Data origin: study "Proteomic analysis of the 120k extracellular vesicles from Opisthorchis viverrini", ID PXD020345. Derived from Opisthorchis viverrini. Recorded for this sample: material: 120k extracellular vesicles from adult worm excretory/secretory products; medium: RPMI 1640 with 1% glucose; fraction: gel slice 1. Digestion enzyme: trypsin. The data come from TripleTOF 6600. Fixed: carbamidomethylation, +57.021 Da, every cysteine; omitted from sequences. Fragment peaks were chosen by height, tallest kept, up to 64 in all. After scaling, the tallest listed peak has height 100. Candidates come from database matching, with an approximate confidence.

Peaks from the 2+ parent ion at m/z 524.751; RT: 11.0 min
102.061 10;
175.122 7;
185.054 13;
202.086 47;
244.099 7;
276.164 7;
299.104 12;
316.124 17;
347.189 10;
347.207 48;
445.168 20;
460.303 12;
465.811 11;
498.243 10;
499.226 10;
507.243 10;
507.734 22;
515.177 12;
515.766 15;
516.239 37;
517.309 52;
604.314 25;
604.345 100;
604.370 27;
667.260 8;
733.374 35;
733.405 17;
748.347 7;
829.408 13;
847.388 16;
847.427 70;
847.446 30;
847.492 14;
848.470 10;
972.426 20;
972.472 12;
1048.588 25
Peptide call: SNNESGLATR, very strong
Modifications: none | Elemental formula: C40H69N15O18 | Monoisotopic mass: 1047.4945 Da | Intensity explained: 60% | Measured neutral mass: 1047.487 Da | Stretches of unproven order: S1-N2, G6-L7
Fragment annotation: [(175.122, "y1"), (185.054, "b2-NH3"), (202.086, "b2"), (276.164, "y2"), (299.104, "b3-NH3"), (316.124, "b3"), (347.207, "y3"), (445.168, "b4"), (515.177, "b5-NH3"), (516.239, "precursor-NH3(2+)"), (517.309, "y5"), (604.345, "y6"), (733.374, "y7"), (829.408, "y8-H2O"), (847.427, "y8")]